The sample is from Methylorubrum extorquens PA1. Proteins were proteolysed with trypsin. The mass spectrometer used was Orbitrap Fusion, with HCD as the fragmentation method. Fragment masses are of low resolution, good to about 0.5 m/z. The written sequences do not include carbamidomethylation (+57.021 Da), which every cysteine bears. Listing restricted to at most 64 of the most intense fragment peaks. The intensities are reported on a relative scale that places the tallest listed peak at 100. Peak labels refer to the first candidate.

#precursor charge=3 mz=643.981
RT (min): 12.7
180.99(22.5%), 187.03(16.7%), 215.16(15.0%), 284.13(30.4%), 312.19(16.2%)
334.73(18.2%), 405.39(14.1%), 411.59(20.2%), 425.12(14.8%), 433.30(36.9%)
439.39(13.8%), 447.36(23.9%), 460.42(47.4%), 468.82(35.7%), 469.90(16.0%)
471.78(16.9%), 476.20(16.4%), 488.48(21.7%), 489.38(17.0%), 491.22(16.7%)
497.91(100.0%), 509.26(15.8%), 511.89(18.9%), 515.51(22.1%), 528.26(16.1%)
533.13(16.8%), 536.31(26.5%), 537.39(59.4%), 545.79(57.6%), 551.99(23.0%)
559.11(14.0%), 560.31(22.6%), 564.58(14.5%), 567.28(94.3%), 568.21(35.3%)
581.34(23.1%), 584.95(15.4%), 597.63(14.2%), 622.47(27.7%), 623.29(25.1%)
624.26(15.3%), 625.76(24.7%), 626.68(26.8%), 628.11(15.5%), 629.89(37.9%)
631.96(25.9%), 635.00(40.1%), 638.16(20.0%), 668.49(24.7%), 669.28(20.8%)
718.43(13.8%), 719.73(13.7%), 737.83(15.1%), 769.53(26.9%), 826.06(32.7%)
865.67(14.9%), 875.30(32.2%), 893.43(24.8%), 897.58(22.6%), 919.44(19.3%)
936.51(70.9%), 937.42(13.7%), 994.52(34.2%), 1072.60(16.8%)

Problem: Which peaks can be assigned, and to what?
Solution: b1 180.99; y5++ 284.13; y2 312.19; y6++ 334.73; b7++ 433.30; b8++ 468.82; y10++ 497.91; b10++ 545.79; y5 567.28; y5 M+1 568.21; b11++ 581.34; b12++ 631.96; p-H2O+++ 638.16; y6 668.49; b6-H2O 718.43; y7 769.53; y16++ 826.06; y17++ 875.30; y9 897.58; b8-NH3 919.44; b8 936.51; b8 M+1 937.42; y10 994.52; b10-H2O 1072.60

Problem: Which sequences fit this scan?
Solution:
#1 [Carbamyl]-HVQRGDEAPGATTPASHR - probable

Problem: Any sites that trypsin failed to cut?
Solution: 1 found, after R4.